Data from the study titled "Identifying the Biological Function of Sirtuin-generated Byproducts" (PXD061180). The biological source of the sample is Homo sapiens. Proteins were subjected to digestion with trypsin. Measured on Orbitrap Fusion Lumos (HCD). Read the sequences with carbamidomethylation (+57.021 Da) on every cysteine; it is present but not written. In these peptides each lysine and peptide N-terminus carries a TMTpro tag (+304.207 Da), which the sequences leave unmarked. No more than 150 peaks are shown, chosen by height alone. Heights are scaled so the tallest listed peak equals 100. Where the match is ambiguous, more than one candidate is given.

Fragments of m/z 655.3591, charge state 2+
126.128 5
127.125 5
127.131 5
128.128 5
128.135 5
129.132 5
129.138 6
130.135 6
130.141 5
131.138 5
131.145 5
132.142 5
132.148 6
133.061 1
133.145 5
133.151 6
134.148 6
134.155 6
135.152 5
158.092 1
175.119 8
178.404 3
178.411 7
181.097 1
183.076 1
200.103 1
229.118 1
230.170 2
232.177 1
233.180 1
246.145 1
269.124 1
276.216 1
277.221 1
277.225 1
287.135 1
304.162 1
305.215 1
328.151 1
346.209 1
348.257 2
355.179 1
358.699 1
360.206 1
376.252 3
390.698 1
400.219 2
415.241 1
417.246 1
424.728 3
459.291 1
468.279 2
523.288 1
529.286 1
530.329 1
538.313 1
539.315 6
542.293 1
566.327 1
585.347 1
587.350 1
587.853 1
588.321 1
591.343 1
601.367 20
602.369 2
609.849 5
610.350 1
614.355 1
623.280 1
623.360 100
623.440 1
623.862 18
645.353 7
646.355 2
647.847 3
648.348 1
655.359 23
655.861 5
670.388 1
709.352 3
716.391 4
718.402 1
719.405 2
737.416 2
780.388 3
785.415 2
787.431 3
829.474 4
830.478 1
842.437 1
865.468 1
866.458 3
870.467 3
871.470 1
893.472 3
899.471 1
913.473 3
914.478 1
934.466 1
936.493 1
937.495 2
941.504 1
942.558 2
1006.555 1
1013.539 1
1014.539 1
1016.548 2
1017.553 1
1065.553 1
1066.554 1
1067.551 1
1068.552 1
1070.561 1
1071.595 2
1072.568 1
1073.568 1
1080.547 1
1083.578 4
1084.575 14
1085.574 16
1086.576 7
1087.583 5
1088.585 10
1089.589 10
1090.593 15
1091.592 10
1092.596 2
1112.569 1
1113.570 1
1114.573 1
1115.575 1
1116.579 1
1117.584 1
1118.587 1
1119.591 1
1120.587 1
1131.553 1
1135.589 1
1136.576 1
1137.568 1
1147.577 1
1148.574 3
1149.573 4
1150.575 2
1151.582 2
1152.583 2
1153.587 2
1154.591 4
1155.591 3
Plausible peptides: {"AM(+15.99)ADALLER": "near certain, 99%"}
Mods: oxidation on M2
Molecular formula: C49[13C]7H97N13[15N]2O18S
Matched intensity: 61%
Backbone bonds with an ion: 8 of 8
Source protein: Serine hydroxymethyltransferase, mitochondrial (SHMT2, P34897)
Organism: Homo sapiens
Order taken from the database: none
Peak identities:
parent-CH4SO²⁺ 623.360
parent²⁺ 655.359
y5 601.367
parent-CH4SO²⁺ iso1 623.862
y1 175.119
b4-CH4SO 645.353
reporter 133.151
reporter 134.148
reporter 134.155
reporter 132.148
reporter 130.135
reporter 129.138
reporter 128.135
reporter 131.145
reporter 133.145
reporter 132.142
reporter 130.141
reporter 131.138
reporter 127.131
reporter 128.128
reporter 127.125
reporter 135.152
parent²⁺ iso1 655.861
reporter 126.128
reporter 129.132
y6 716.391
b6-CH4SO 829.474
y7 787.431
b1 376.252
y8-CH4SO 870.467
b6 893.472
b4 709.352
b5 780.388
b4-CH4SO iso1 646.355
y5 iso1 602.369
b8-CH4SO 1071.595
y3-NH3 400.219
b7-CH4SO 942.558
a1 348.257
y2-NH3 287.135
y4 530.329
cleaved tag 305.215
b7 1006.555
y2 304.162
b8-H2O iso1 1118.587
y3 417.246
b8-H2O 1117.584
b8 1135.589
y1-NH3 158.092
y8-CH4SO iso1 871.470
b8-H2O iso2 1119.591
b6-CH4SO iso1 830.478
a3 566.327
y6²⁺ 358.699
y8 934.466
b8-H2O iso3 1120.587
b2 523.288
b2-CH4SO 459.291